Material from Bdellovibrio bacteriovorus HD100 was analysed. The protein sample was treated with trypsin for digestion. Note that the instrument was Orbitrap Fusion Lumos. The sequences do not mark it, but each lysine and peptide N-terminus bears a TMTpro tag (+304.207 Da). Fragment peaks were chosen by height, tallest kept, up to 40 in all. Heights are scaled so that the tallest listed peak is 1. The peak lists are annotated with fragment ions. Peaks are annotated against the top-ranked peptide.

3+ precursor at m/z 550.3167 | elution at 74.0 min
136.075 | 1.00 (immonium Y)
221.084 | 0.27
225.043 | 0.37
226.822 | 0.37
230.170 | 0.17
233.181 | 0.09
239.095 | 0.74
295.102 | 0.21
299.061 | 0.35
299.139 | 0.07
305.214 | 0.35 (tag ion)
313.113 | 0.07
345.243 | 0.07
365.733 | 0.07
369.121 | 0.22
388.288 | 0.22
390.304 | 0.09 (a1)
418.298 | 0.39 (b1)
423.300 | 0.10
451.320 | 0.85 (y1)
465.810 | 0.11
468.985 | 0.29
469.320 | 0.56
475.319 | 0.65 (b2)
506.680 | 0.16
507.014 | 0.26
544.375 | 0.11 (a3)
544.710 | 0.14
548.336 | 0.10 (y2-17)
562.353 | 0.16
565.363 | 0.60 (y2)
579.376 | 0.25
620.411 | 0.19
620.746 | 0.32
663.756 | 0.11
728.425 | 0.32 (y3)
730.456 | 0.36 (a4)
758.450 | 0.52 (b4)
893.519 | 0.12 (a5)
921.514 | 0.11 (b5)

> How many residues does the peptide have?
A total of 8 residues.

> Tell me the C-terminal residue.
Lysine, symbol K.

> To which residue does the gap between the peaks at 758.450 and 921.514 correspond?
The two peaks differ by 163.064; this matches tyrosine (Y), residue mass 163.063.

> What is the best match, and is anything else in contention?
IGPWYYNK (confidence 0.99)

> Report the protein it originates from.
Putative Flp pilus-assembly TadG-like N-terminal domain-containing protein (Bd0148, Q6MRD9), residues 409 to 416.

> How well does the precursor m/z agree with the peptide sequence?
The deviation from the calculated m/z of 550.3163 is +0.8 ppm.

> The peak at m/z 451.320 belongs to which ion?
Peak m/z 451.320 -> y1: the last residue (K), charge 1+.

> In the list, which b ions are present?
b1, b2, b4 and b5.